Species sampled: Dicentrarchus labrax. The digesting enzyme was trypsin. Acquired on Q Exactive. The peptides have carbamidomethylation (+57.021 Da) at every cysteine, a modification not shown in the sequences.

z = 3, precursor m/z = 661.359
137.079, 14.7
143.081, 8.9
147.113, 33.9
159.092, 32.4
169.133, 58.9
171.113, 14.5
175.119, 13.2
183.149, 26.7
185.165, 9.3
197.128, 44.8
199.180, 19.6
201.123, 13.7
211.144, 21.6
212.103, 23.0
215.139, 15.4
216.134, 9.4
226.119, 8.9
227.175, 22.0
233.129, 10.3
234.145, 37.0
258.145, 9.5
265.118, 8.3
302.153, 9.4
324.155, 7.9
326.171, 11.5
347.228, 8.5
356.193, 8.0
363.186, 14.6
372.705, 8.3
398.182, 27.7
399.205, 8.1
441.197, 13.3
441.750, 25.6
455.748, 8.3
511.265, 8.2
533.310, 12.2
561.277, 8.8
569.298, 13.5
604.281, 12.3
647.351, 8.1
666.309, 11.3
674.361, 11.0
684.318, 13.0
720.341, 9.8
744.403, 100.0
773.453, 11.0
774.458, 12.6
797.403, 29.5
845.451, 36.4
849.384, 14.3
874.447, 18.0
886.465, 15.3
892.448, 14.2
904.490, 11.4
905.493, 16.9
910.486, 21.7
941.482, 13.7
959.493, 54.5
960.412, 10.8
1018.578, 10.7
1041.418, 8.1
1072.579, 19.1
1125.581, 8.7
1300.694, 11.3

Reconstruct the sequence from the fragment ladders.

A precursor at m/z 661.359 with charge 3+ means a neutral mass of 1981.055 Da.

y series, reading in from the C-terminus, initial value water plus a proton (19.018):
y1 147.113: +128.095 = K
y2 234.145: +87.032 = S
y3 347.228: +113.083 = L/I
y4 533.310: +186.082 = W
y5 647.351: +114.041 = N
y6 744.403: +97.052 = P
y7 845.451: +101.048 = T
y8 959.493: +114.042 = N
y9 1072.579: +113.086 = L/I
y11 1300.694: +228.115 = a mass that would fit D + L/I, or E + V
Last y -> MH+ (whole peptide): 681.37 = residues left unassigned

Reading the b ions from the N-terminus, with a proton (1.007) as the start:
b2 211.144: +210.137 = a mass that would fit L/I + P
b 797.403: +586.259 = residues left unassigned
b 910.486: +113.083 = L/I

Joining the ladders at b 211.144 and y 1300.694: 471.23 = residues left unassigned
Joining the ladders at b 797.403 and y 1300.694: 115.03 = D

Partial sequence: (210.137 Da)(471.23 Da)DLLNTPNWLSK. Leu and Ile weigh the same, so both are written L.

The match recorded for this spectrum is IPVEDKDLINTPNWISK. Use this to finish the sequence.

210.137: IP, 210.137 by calculation
471.23: VEDK, 471.233 by calculation
Its calculated mass is 1981.052 Da, and the precursor gives 1981.055.

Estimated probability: 0.99
Ion assignments:
147.113 → y1+
159.092 → immonium W
169.133 → internal PV-CO
183.149 → a2+
197.128 → internal PV
199.180 → internal LI-CO
201.123 → internal IS
211.144 → b2+
212.103 → internal PN
216.134 → y2-H2O+
227.175 → internal LI
234.145 → y2+
326.171 → internal PVE
347.228 → y3+
372.705 → y6++
398.182 → internal PNW
399.205 → b7++
441.197 → internal PVED
455.748 → b8++
511.265 → internal PNWI
533.310 → y4+
647.351 → y5+
684.318 → internal PVEDKD
744.403 → y6+
797.403 → b7+
845.451 → y7+
886.465 → y15++
910.486 → b8+
941.482 → y8-H2O+
959.493 → y8+
1072.579 → y9+
1300.694 → y11+